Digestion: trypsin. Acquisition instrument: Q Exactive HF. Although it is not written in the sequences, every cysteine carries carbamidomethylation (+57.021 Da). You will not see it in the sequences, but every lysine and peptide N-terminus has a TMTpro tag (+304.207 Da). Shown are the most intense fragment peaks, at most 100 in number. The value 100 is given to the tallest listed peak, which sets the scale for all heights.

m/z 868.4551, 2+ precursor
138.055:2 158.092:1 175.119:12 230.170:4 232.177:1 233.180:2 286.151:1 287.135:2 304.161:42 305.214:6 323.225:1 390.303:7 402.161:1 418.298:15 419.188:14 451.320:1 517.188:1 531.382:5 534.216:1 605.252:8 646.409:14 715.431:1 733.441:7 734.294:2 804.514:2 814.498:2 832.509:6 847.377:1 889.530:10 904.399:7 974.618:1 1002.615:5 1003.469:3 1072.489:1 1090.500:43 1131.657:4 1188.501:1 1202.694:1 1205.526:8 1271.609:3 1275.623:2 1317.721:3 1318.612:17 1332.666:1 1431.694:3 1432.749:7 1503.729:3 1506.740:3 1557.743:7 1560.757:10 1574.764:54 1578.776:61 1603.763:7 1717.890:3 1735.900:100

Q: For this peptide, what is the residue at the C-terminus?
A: That is arginine (R).

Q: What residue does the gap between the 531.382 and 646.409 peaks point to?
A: They sit 115.027 apart, and that matches aspartate (D) (residue mass 115.027).

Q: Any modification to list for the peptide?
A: None to report.

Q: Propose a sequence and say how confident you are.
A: ILDSVGIEADDER
Certainty: 0.99

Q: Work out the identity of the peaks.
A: 1735.90 (p), 1090.50 (y10), 304.16 (y2), 1318.61 (y12), 418.30 (b1), 419.19 (y3), 646.41 (b3), 175.12 (y1), 889.53 (b6), 605.25 (y5), 1205.53 (y11), 390.30 (a1), 733.44 (b4), 904.40 (y8), 1432.75 (b11), 305.21 (cleaved tag), 832.51 (b5), 1002.62 (b7), 531.38 (b2), 1131.66 (b8), 1003.47 (y9), 1317.72 (b10), 734.29 (y6), 804.51 (a5), 814.50 (b5-18), 287.14 (y2-17), 534.22 (y4), 847.38 (y7), 1072.49 (y10-18), 1202.69 (b9), 715.43 (b4-18), 286.15 (y2-18), 158.09 (y1-17), 517.19 (y4-17), 402.16 (y3-17), 974.62 (a7), 1188.50 (y11-17)

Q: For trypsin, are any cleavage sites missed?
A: No, none.

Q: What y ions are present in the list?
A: y1, y2, y3, y4, y5, y6, y7, y8, y9, y10, y11 and y12.

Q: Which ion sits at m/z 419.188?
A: Peak m/z 419.188 -> y3: the last 3 residues (DER), charge 1+.